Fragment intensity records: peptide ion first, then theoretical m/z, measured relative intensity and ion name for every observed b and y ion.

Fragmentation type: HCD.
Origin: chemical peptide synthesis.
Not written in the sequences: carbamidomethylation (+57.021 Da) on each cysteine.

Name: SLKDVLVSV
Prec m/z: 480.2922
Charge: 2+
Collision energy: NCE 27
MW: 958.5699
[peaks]
118.086	20 = y1;
201.123	3 = b2;
205.118	100 = y2;
304.187	5 = y3;
328.703	2 = b6^2;
329.218	1 = b3;
378.237	3 = b7^2;
421.753	6 = b8^2;
444.245	6 = b4;
543.314	16 = b5;
656.398	47 = b6;
755.466	57 = b7;
759.461	8 = y7;
842.498	13 = b8

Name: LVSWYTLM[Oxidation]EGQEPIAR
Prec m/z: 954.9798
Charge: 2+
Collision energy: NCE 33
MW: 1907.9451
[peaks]
175.119	38 = y1;
213.160	47 = b2;
246.156	16 = y2;
300.192	31 = b3;
456.293	100 = y4;
585.336	28 = y5;
713.394	9 = y6;
770.416	85 = y7;
899.458	73 = y8;
1046.494	61 = y9;
1159.578	38 = y10;
1260.625	69 = y11;
1423.689	31 = y12;
1696.800	8 = y14

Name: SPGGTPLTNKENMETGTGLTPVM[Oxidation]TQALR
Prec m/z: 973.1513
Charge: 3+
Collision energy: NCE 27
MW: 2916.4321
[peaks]
175.119	4 = y1;
185.092	4 = b2;
400.183	28 = b5;
466.255	36 = y8^2;
516.779	20 = y9^2;
610.320	8 = b7;
664.319	4 = b13^2;
711.367	4 = b8;
728.840	8 = b14^2;
735.382	8 = y6;
807.875	4 = b16^2;
858.399	12 = b17^2;
886.910	8 = b18^2;
931.503	100 = y8;
943.452	16 = b19^2;
993.975	20 = b20^2;
1032.551	48 = y9;
1042.502	4 = b21^2;
1082.548	4 = b11;
1104.043	8 = y20^2;
1145.635	16 = y10;
1154.567	8 = y21^2;
1202.656	20 = y11;
1259.636	32 = y23^2;
1303.704	8 = y12;
1327.631	4 = b13;
1360.725	12 = y13;
1367.181	8 = y26^2;
1456.674	8 = b14;
1461.773	8 = y14;
1557.721	4 = b15

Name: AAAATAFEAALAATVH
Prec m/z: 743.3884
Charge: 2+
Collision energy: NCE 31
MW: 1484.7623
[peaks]
143.081	35 = b2;
156.077	69 = y1;
214.119	100 = b3;
255.145	22 = y2;
285.156	38 = b4;
356.193	32 = y3;
386.203	37 = b5;
427.230	43 = y4;
457.241	22 = b6;
498.267	45 = y5;
604.309	7 = b7;
611.351	32 = y6;
682.388	39 = y7;
733.352	10 = b8;
753.425	46 = y8;
804.389	8 = b9;
875.426	6 = b10;
882.468	47 = y9;
988.510	3 = b11;
1029.536	68 = y10;
1100.573	43 = y11;
1201.621	30 = y12;
1272.658	8 = y13;
1330.700	2 = b15;
1343.695	3 = y14

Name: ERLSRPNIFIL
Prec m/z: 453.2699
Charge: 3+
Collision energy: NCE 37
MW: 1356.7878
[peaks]
132.102	64 = y1;
245.186	5 = y2;
286.151	5 = b2;
321.688	5 = b5^2;
427.236	60 = b7^2;
483.778	47 = b8^2;
557.312	100 = b9^2;
613.854	7 = b10^2;
642.368	2 = b5;
853.464	2 = b7;
966.548	4 = b8;
1113.616	4 = b9